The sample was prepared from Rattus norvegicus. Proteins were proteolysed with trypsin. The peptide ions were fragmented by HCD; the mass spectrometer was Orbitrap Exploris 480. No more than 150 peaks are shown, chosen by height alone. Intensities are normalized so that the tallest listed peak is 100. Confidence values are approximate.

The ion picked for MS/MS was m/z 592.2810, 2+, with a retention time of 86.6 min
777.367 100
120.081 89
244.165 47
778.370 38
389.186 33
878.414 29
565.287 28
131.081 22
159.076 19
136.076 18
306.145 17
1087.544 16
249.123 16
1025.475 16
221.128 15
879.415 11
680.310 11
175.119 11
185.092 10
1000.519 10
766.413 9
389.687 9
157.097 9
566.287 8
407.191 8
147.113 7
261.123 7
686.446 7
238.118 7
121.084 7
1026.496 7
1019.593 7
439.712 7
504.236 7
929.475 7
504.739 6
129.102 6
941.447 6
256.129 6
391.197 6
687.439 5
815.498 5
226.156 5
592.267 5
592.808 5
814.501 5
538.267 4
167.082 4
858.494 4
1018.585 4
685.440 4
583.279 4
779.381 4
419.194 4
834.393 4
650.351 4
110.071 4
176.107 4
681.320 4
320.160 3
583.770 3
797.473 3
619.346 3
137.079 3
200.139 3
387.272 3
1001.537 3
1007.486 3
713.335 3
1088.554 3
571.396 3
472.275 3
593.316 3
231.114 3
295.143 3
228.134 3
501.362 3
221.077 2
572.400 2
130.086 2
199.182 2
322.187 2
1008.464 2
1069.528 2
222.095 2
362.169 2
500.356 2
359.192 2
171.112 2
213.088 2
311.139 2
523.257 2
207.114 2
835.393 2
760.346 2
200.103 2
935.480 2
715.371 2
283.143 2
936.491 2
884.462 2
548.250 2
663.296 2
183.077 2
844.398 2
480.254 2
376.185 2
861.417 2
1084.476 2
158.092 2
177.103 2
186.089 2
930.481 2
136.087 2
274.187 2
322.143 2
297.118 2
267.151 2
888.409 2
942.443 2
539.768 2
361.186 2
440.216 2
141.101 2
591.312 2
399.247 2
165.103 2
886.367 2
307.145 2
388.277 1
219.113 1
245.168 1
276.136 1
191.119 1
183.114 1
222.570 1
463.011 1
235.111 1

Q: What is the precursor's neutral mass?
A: 1182.547 Da, found by subtracting 1.00728 from the m/z and multiplying the difference by 2.

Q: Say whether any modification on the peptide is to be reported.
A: None to report.

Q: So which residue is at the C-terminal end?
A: Arginine, symbol R.

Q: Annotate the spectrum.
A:
120.081 → immonium F
121.084 → immonium F 13C
131.081 → a2
158.092 → y1-NH3
159.076 → b2
175.119 → y1
185.092 → int(PD-CO)
191.119 → int(AF-CO)
213.088 → int(PD)
219.113 → int(AF)
221.128 → int(FT-CO)
231.114 → int(FT-H2O)
249.123 → int(FT)
306.145 → b3
307.145 → b3 13C
320.160 → int(AFT)
322.187 → y2
389.186 → y6^2
389.687 → y6^2 13C
407.191 → b4
439.712 → y7^2
440.216 → y7^2 13C
565.287 → y4
566.287 → y4 13C
583.279 → p-H2O^2
583.770 → p-NH3^2
663.296 → y5-NH3
680.310 → y5
760.346 → y6-NH3
777.367 → y6
778.370 → y6 13C
878.414 → y7
879.415 → y7 13C
1008.464 → y8-NH3
1025.475 → y8

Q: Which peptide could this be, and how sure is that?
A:
  SAFTPDGWFR (99%)

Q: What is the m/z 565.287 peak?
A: m/z: 565.287 | Ion: y4 | Description: the last 4 residues (GWFR), charge 1+

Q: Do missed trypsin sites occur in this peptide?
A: Missed cleavages: none.